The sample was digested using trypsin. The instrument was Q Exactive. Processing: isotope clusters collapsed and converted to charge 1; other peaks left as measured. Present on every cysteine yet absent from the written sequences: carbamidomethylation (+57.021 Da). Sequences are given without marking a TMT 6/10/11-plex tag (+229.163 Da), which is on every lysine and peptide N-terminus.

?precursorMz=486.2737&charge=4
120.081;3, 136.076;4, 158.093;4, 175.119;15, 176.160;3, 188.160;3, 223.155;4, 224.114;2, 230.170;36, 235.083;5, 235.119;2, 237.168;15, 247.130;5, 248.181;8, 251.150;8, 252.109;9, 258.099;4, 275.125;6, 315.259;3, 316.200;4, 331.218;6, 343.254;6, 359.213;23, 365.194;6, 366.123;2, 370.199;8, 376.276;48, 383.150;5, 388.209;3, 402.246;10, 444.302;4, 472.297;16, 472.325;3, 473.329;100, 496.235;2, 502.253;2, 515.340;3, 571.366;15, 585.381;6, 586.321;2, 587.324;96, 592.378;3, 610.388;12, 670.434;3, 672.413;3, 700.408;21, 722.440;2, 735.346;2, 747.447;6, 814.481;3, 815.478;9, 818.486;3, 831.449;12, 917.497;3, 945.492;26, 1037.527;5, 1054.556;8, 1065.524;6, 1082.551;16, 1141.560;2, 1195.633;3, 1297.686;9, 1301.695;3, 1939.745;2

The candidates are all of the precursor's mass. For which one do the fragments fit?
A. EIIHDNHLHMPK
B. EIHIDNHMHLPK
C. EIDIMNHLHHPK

EIDIMNHLHHPK, option C. Matched ions (b and y): 7 for A, 6 for B and 13 for C.

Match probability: 99%
Fragment annotation: 473.33 y2, 587.32 b3, 376.28 y1, 230.17 whole tag, 945.49 b6, 359.21 b1, 700.41 b4, 1082.55 b7, 472.30 b2, 237.17 y2++, 610.39 y3, 831.45 b5, 252.11 int(NH), 1054.56 a7, 251.15 int(HL), 331.22 a1, 1065.52 b7-NH3, 275.13 int(HH), 365.19 int(NHL), 747.45 y4, 247.13 int(HH-CO), 383.15 int(MNH), 444.30 a2, 223.16 int(HL-CO), 1195.63 b8, 388.21 int(HLH), 917.50 a6, 592.38 y3-H2O, 672.41 a4, 502.25 int(NHLH), 224.11 int(NH-CO), 496.24 int(IMNH), 235.12 int(HP)